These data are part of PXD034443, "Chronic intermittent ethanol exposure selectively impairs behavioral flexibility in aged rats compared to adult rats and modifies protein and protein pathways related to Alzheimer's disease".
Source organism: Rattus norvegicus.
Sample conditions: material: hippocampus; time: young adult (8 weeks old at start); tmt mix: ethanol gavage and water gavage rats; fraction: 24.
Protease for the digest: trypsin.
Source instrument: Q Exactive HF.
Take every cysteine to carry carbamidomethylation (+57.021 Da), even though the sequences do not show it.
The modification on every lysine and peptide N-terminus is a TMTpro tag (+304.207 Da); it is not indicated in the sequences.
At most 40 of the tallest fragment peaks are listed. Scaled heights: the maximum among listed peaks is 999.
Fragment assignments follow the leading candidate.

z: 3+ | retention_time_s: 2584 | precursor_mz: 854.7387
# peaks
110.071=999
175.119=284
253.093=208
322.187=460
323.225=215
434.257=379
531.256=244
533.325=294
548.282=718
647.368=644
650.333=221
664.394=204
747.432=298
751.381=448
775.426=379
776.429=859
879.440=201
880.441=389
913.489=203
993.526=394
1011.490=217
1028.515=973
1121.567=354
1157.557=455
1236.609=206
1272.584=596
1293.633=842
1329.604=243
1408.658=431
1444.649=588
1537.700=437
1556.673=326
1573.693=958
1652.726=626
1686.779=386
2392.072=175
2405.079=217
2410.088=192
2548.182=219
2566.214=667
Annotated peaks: immonium H at 110.071, y1 at 175.119, y2 at 322.187, b1 at 434.257, y4-NH3 at 531.256, b2 at 533.325, y4 at 548.282, b3 at 647.368, a4 at 747.432, b4 at 775.426
Match: EVNQHDEDGNELQTTPEFR
Assignment confidence: 90%
Other candidates: none
Mods: only the fixed ones | Theoretical neutral mass: 2561.1955 Da | Error: -0.5 ppm | Explained intensity: 27% | Bonds covered: 7 of 18 | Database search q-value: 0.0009 | Order not shown by the fragments: H5-T15, P16-E17